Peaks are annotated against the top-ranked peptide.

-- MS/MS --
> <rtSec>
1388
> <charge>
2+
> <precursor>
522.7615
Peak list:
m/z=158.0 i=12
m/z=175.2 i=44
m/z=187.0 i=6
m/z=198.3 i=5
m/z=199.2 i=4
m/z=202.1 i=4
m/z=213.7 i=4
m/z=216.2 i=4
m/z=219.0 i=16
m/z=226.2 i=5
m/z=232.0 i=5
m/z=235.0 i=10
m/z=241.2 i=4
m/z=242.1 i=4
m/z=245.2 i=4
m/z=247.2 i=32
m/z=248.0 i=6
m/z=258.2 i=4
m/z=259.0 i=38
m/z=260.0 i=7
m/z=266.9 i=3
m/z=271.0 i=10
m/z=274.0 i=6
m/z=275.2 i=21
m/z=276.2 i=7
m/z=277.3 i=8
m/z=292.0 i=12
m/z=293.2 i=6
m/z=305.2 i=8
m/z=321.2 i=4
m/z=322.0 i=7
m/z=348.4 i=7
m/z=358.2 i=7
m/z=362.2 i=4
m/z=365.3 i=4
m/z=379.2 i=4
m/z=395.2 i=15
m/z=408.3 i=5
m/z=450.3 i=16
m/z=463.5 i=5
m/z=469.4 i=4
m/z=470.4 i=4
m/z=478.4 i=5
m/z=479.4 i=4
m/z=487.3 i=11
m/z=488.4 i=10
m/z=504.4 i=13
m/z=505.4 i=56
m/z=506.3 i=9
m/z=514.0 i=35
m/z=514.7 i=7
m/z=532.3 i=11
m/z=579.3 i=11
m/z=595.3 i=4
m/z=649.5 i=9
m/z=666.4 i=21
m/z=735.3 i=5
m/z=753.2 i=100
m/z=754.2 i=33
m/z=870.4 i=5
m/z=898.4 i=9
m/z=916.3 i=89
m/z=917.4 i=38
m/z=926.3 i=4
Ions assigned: 175.2 (y1) | 322.0 (y2) | 450.3 (y3) | 579.3 (y4) | 666.4 (y5) | 753.2 (y6) | 916.3 (y7) | 292.0 (b2) | 379.2 (b3) | 595.3 (b5) | 870.4 (b7) | 305.2 (y2-NH3) | 649.5 (y5-NH3) | 735.3 (y6-H2O) | 898.4 (y7-H2O) | 275.2 (b2-NH3) | 362.2 (b3-NH3) | 514.0 (prec-H2O^2) | 754.2 (y6 13C) | 917.4 (y7 13C)
Possible identities:
#1 KYSSEQFR (prob. 99%)
Mods: none; Elemental formula: C46H69N13O15; Share of listed intensity explained: 55%; Bond coverage: 7 of 7; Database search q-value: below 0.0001; Taxon: Escherichia coli; Precursor neutral mass: 1043.508 Da; Order not shown by the fragments: none

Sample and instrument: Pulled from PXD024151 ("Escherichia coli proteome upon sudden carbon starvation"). Taxonomy: Escherichia coli. Conditions of this sample: material: cells. Cleavage enzyme: trypsin. Acquisition details: instrument LTQ Orbitrap Elite, fragmentation CID. Fragment masses are of low resolution, good to about 0.5 m/z.